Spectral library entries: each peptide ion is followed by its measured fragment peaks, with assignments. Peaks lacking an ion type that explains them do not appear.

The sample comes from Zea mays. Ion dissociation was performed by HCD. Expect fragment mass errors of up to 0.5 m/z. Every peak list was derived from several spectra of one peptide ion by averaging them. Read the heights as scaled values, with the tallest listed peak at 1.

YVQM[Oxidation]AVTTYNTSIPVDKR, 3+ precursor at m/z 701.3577
1192.56: 0.08 y10
915.51: 0.13 y8
815.49: 0.10 y7 13C
814.47: 0.19 y7
747.56: 0.13 y13++
728.44: 0.08 y6 13C
727.39: 0.16 y6
708.25: 0.11 b6
697.96: 0.10 y12++
647.19: 0.13 y11++ or y17+++
615.26: 0.36 y5 13C
614.35: 1.00 y5
538.19: 0.09 b4
515.54: 0.07 y9++
401.15: 0.10 y3-NH3
391.16: 0.08 b3
307.67: 0.17 y5++
303.17: 0.68 y2
285.22: 0.08 y2-H2O
263.17: 0.13 b2
235.14: 0.53 a2
175.07: 0.26 y1
136.08: 0.71 imm Y
Match probability: 99%

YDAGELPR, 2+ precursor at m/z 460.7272
758.49: 0.15 y7 13C
757.43: 0.43 y7
642.40: 1.00 y6
572.41: 0.11 y5 13C
571.35: 0.41 y5
390.18: 0.02 b4-NH3
385.28: 0.26 y3
279.12: 0.42 b2
272.16: 0.22 y2
255.13: 0.40 y2-NH3
251.14: 0.38 a2
175.12: 0.16 y1
Match probability: 99%

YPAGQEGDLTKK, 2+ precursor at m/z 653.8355
1143.48: 0.19 y11 or b11-NH3
1047.47: 0.52 y10 13C
1046.47: 1.00 y10
975.46: 0.70 y9
931.33: 0.14 b9
900.46: 0.10 y8-H2O
818.32: 0.25 b8
661.31: 0.28 y6
Match probability: 99%